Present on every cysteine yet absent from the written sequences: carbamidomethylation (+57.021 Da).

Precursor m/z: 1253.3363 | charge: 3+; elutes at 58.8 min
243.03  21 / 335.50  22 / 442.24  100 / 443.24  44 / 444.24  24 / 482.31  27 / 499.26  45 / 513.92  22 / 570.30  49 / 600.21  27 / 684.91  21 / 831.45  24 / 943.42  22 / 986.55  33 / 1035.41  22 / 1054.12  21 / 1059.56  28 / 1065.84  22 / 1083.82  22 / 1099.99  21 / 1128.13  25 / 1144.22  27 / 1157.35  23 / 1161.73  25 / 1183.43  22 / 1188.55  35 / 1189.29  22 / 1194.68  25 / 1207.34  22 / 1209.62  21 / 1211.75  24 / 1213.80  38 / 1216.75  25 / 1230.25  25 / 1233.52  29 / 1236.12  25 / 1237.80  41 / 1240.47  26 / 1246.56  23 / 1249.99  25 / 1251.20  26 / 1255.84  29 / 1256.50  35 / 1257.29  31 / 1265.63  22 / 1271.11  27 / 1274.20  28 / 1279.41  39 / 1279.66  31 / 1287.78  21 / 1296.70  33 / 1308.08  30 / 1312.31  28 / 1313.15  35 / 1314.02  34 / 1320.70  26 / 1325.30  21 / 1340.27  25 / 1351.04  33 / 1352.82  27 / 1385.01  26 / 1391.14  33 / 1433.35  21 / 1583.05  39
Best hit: VLVIGCSTGYGLSTRITAAFGYQAATLGVFLAGPPTK
Confidence in the match: highly likely
Could also be: none
Mods: only the fixed ones; Calculated mass: 3756.9913 Da; Precursor error: -1.1 ppm; Bond coverage: 6 of 36; Source protein: Trans-2-enoyl-CoA reductase (TER, Q5EU90); Precursor neutral mass: 3756.987 Da; Residues the ladder does not order: V1-G5, C6-A25, T26-L27, G28-L31, P34-K37
Peak identities:
  442.24 y(4)
  570.30 y(6)
  499.26 y(5)
  1279.41 b(25)++
  986.55 y(10)
  482.31 b(5)
  1271.11 b(25)-NH3++ or b(25)-H2O++
  1054.12 b(21)-H2O++

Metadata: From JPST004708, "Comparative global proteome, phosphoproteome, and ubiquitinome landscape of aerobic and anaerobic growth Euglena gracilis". Sample species: Euglena gracilis. Conditions of this sample: strain: NIES-48; material: cells; treatment: anaerobic (sealed, dark, no shaking, 2 days); medium: nitrogen-free modified Cramer-Myers medium pH 3.5; extract: K-epsilon-GG ubiquitin remnant peptide enrichment; method: timsTOF HT, 60 min gradient, DDA. The peptides result from digestion with trypsin. Expect fragment mass errors of up to 0.5 m/z.